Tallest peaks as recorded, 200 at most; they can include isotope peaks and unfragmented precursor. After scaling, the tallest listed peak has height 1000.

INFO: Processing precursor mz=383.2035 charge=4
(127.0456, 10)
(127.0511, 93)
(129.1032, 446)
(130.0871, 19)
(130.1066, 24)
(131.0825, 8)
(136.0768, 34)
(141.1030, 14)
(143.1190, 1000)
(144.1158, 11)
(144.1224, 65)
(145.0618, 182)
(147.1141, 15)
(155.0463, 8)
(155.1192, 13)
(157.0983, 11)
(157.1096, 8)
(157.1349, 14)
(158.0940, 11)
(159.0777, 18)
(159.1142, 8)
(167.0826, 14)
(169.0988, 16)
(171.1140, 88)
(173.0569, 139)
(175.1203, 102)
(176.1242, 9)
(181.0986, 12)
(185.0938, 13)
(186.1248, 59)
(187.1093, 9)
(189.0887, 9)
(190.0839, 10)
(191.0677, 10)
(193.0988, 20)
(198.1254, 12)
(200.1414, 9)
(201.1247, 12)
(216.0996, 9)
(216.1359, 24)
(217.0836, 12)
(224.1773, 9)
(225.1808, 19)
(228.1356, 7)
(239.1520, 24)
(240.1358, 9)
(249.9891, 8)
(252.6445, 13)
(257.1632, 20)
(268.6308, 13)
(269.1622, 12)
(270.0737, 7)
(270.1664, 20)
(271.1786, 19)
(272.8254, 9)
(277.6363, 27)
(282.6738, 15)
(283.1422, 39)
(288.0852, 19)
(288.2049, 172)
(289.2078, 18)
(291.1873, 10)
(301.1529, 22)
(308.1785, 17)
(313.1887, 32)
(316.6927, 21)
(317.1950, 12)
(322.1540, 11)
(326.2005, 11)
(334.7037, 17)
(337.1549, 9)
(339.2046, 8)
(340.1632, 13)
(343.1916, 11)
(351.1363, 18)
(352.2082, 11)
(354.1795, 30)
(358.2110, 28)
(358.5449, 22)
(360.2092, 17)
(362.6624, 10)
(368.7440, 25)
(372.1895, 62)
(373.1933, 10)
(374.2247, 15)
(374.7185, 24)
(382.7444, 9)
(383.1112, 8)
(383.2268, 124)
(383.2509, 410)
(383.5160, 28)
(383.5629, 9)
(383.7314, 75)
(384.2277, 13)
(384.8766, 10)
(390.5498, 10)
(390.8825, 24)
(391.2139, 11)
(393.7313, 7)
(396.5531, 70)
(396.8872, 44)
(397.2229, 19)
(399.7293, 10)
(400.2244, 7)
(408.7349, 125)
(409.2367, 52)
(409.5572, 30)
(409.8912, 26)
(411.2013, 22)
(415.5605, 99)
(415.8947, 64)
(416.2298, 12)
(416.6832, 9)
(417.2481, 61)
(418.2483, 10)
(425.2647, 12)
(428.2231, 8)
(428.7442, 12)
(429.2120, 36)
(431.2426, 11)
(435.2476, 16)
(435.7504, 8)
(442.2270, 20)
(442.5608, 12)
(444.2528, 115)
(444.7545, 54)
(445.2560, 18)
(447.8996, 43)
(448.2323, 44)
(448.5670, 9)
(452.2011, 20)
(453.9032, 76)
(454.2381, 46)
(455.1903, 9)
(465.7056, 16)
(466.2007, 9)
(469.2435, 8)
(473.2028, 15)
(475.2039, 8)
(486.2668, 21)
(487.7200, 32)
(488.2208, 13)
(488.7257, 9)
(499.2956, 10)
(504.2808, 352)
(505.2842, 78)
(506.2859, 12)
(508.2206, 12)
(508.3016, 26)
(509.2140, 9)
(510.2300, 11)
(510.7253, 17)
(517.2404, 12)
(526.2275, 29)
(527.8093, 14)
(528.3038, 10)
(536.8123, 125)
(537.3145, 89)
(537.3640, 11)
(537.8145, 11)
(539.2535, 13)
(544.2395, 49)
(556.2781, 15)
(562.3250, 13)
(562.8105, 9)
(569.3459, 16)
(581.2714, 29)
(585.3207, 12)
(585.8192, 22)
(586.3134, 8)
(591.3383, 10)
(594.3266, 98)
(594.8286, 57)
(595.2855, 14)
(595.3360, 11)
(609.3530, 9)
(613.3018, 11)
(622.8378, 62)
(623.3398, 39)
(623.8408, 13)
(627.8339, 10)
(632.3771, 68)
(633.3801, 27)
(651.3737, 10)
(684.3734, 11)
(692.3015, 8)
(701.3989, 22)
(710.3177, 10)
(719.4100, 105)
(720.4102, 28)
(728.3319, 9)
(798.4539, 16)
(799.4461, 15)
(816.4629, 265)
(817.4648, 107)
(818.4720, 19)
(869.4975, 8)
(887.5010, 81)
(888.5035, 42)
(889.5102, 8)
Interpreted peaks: y1+ = 175.1203; y2+ = 288.2049; y3+ = 417.2481; y4+ = 504.2808; y4++ = 252.6445; y5+ = 632.3771; y5++ = 316.6927; y6+ = 719.4100; y6++ = 360.2092; y7+ = 816.4629; y7++ = 408.7349; y7+++ = 272.8254; y8+ = 887.5010; y8++ = 444.2528; y9++ = 508.3016; y9+++ = 339.2046; y10++ = 536.8123; y10+++ = 358.2110; y11++ = 594.3266; y11+++ = 396.5531; y12++ = 622.8378; y12+++ = 415.5605; y13+++ = 453.9032; b2+ = 171.1140; y1-H2O+ = 157.1096; y1-NH3+ = 158.0940; y2-NH3+ = 271.1786; y3-NH3+ = 400.2244; y4-H2O+ = 486.2668; y5-NH3++ = 308.1785; y6-H2O+ = 701.3989; y7-H2O+ = 798.4539; y7-H2O++ = 399.7293; y8-H2O+ = 869.4975; y8-H2O++ = 435.2476; y9-H2O++ = 499.2956; y10-H2O++ = 527.8093; y10-NH3++ = 528.3038; y11-H2O++ = 585.3207; y11-NH3++ = 585.8192; a2+ = 143.1190; int. AP-CO = 141.1030; int. DG-CO = 145.0618; int. PS-CO = 157.0983; int. PS-H2O = 167.0826; int. AP = 169.0988; int. DG = 173.0569; int. PS = 185.0938; int. GK = 186.1248; int. SE-CO = 189.0887; int. SK-H2O = 198.1254; int. KA = 200.1414; int. SK = 216.1359; int. SE = 217.0836; int. GKA = 257.1632; int. DGN[Deamidated] = 288.0852; int. N[Deamidated]GK = 301.1529; int. PSK = 313.1887; int. N[Deamidated]GKA = 372.1895; int. KAPS = 384.2277; a2+ isotope = 144.1224; y1+ isotope = 176.1242; y2+ isotope = 289.2078; y5++ isotope = 317.1950; y10+++ isotope = 358.5449; int. N[Deamidated]GKA isotope = 373.1933; y11+++ isotope = 396.8872; y11+++ 2nd isotope = 397.2229; y7++ isotope = 409.2367; y12+++ isotope = 415.8947; y12+++ 2nd isotope = 416.2298; y3+ isotope = 418.2483; y8-H2O++ isotope = 435.7504; y8++ isotope = 444.7545; y8++ 2nd isotope = 445.2560; y13+++ isotope = 454.2381; y4+ isotope = 505.2842; y4+ 2nd isotope = 506.2859; y10++ isotope = 537.3145; y10++ 2nd isotope = 537.8145; y11++ isotope = 594.8286; y12++ isotope = 623.3398; y12++ 2nd isotope = 623.8408; y5+ isotope = 633.3801; y6+ isotope = 720.4102; y7+ isotope = 817.4648; y7+ 2nd isotope = 818.4720; y8+ isotope = 888.5035; y8+ 2nd isotope = 889.5102
Rank 1: GIDGN[Deamidated]GKAPSKSELR
Match probability: 99%
Modifications: deamidation on N5; Precursor mass error: +0.2 ppm; Matched intensity: 65%; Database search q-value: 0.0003; Observed mass: 1528.785 Da; Order not fixed by the main ion series: G1-I2

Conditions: Digestion: trypsin. The instrument in this experiment was Orbitrap Exploris 480; ions were fragmented by HCD.